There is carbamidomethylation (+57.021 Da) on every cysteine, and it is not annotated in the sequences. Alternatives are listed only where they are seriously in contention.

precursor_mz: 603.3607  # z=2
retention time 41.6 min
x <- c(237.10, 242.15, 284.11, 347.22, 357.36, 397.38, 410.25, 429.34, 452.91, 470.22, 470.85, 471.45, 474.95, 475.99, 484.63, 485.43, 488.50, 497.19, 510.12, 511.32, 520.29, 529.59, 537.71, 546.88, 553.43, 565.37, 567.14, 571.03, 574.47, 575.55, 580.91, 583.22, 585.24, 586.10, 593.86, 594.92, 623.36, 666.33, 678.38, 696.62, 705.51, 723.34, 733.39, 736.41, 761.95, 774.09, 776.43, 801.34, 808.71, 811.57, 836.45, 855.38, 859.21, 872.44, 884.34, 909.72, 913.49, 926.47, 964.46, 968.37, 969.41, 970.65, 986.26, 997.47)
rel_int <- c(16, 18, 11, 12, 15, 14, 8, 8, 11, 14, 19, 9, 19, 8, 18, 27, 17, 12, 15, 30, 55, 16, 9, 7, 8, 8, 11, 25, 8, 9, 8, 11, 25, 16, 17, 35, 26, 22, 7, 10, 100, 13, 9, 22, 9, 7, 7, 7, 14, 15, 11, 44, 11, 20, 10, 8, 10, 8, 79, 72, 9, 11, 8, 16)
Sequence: LQDLLIYTVK
Reliability: 80%
Other candidates: LQDLLIYVTK, 10%
Fragment matches (best match):
347.22  y3
510.12  y4
623.36  y5
736.41  y6
964.46  y8
546.88  y9++
242.15  b2
470.22  b4
583.22  b5
565.37  b5-H2O
678.38  b6-H2O

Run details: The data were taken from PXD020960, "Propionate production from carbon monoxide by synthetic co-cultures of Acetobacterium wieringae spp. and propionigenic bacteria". The study's record names Acetobacterium wieringae and Anaerotignum neopropionicum DSM 3847. Digestion of the proteins employed trypsin. Recorded with CID fragmentation (instrument: LTQ Orbitrap). Fragment tolerance: 0.5 m/z.